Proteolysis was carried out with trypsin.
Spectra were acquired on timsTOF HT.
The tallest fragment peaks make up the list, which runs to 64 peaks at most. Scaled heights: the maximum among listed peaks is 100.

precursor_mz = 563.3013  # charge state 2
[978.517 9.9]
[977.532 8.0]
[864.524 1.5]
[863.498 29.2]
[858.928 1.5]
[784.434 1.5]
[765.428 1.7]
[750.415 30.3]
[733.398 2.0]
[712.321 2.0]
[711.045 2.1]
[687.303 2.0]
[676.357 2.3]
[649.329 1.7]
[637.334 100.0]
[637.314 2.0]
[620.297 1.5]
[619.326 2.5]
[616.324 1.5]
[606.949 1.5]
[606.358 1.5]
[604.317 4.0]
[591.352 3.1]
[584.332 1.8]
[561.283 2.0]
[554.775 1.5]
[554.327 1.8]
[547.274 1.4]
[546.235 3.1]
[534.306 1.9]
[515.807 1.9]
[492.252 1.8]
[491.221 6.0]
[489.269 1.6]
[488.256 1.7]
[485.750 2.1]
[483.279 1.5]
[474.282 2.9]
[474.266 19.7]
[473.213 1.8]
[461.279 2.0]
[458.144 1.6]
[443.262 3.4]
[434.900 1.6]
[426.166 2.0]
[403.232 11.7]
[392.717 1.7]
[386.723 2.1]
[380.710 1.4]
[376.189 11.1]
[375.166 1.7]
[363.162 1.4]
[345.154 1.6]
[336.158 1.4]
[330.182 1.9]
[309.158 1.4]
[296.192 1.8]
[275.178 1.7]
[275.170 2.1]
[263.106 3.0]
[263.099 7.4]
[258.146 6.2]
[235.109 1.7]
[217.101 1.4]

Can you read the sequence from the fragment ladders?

For the precursor at m/z 563.3013 in charge state 2+, the neutral mass is 1124.588 Da.

y series, reading in from the C-terminus, initial value water plus a proton (19.018):
y2 275.170: +256.152 = a gap that fits K + Q (order open)
y 403.232: +128.062 = a gap that fits Q, or A + G (order open)
y 474.266: +71.034 = A
y 637.334: +163.068 = Y
y 750.415: +113.081 = L/I
y 863.498: +113.083 = L/I
y 978.517: +115.019 = D
From: last y ion; to: whole peptide (MH+); difference: 147.08 = F

b series | from N-terminus | start H+ (1.007):
b2 263.106: +262.099 = a gap that fits D + F, or M + M (order open)
b3 376.189: +113.083 = L/I
b4 489.269: +113.080 = L/I

From these steps alone: FDLLYA[gap 128.062][gap 256.152]. Each L may be isoleucine.

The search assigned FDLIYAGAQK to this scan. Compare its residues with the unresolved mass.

GA accounts for the 128.062 gap (calc. 128.059).
QK accounts for the 256.152 gap (calc. 256.154).
Calculated mass 1124.587 Da; observed 1124.588 Da.

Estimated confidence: 99%
Interpreted peaks:
637.334 → y(6)
750.415 → y(7)
863.498 → y(8)
474.266 → y(5)
403.232 → y(4)
376.189 → b(3)
978.517 → y(9)
258.146 → y(2)-NH3
263.106 → b(2)
275.170 → y(2)
733.398 → y(7)-NH3
461.279 → a(4)
235.109 → a(2)
489.269 → b(4)
620.297 → y(6)-NH3